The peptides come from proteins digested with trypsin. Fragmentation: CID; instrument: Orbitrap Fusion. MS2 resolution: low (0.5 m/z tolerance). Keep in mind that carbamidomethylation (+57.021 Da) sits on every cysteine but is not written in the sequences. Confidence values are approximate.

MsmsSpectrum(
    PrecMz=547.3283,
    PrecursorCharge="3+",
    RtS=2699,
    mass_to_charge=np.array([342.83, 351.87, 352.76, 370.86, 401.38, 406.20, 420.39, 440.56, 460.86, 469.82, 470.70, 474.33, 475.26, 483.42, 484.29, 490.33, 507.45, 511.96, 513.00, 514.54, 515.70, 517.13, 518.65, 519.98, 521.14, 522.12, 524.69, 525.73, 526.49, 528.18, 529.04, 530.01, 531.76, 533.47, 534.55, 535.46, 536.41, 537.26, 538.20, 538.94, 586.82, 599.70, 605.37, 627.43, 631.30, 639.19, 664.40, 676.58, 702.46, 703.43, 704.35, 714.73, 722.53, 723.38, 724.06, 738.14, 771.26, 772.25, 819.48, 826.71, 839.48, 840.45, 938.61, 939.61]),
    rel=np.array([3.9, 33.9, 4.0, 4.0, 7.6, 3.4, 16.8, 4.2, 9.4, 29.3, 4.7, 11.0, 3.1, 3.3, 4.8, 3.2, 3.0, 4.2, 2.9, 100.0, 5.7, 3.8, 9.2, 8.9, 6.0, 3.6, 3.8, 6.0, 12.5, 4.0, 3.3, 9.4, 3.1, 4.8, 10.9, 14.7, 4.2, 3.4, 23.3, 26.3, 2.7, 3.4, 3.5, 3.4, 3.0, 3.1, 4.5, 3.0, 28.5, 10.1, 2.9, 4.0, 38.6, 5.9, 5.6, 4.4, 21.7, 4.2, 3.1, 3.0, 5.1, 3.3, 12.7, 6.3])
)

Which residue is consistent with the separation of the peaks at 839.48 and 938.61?
The observed gap, 99.13, agrees with the residue mass of valine (V), 99.07.

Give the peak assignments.
y4 at 474.33; y5 +M at 605.37; y6 +P at 702.46; y6 2+ at 351.87; y13 2+ at 722.53; y14 2+ +P at 771.26; y14 3+ at 514.54; b8 at 839.48; b8 2+ at 420.39; b9 +V at 938.61; b9 2+ at 469.82; b10 2+ +P at 518.65; b9-H2O 2+ at 460.86; y4 iso1 at 475.26; y6 iso1 at 703.43; b8 iso1 at 840.45; b9 iso1 at 939.61

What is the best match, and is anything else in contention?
{"VPGFRPGKVPMSVIR": 0.99}

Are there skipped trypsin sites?
The missed-cleavage count is 1, with no cut after K8.

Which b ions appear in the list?
b8, b9 and b10.

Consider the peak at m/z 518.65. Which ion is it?
m/z: 518.65 | Ion: b10 2+ | Description: the first 10 residues (VPGFRPGKVP), charge 2+